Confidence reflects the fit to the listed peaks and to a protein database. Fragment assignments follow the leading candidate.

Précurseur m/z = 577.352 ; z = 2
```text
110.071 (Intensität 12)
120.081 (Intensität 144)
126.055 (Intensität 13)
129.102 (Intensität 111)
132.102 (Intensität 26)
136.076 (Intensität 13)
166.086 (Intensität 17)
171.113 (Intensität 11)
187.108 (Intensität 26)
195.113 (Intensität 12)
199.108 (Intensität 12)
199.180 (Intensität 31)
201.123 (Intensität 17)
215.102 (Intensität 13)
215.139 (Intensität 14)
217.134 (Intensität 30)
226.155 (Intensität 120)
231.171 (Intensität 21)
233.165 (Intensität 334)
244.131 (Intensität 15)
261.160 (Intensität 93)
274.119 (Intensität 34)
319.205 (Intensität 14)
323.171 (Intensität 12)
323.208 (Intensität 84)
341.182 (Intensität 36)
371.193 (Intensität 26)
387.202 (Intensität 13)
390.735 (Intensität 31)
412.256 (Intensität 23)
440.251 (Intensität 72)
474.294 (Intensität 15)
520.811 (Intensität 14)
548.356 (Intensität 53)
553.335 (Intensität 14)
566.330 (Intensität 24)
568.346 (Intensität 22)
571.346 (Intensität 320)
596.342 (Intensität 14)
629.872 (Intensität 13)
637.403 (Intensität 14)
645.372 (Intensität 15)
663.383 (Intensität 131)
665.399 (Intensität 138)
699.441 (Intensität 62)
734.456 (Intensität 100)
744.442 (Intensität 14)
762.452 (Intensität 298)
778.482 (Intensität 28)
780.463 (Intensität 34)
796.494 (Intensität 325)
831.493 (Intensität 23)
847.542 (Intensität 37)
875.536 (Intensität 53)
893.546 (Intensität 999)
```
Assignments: y1 (132.102), y2 (231.171), y4 (474.294), y5 (571.346), y6 (699.441), y7 (796.494), y8 (893.546), y9(2+) (520.811), b2 (261.160), y5-H2O (553.335), y7-H2O (778.482), y8-H2O (875.536), b5-NH3 (566.330), b6-NH3 (663.383), a2 (233.165), prec-H2O(2+) (568.346), internal DV-CO (187.108), internal PP (195.113), internal DV (215.102), internal PK (226.155), internal KD (244.131), internal PPK (323.208), internal PKD (341.182), internal PKDV (440.251), internal PPKPK (548.356), internal PKPKDV (665.399), imm. F (120.081)
Rank 1: IFPPKPKDVL [very high]
Formula: C57H92N12O13
Theoretical neutral mass: 1152.6907 Da
Explained intensity: 76%
Backbone bonds with an ion: 8 of 9
Precursor neutral mass: 1152.689 Da

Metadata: The sample was obtained from Caenorhabditis elegans. Conditions of this sample: strain: syp-4::ha(ie29); gfp::cosa-1(meIs8); genotype: HA-tagged SYP-4, GFP-tagged COSA-1; material: meiotic nuclei from germline; time: young adult (48 hours after L1); medium: peptone-enriched nematode growth medium with E. coli OP50; treatment: bait: anti-HA antibody (SYP-4::HA); extract: anti-HA immunoprecipitation, in-gel digestion. Digestion: chymotrypsin.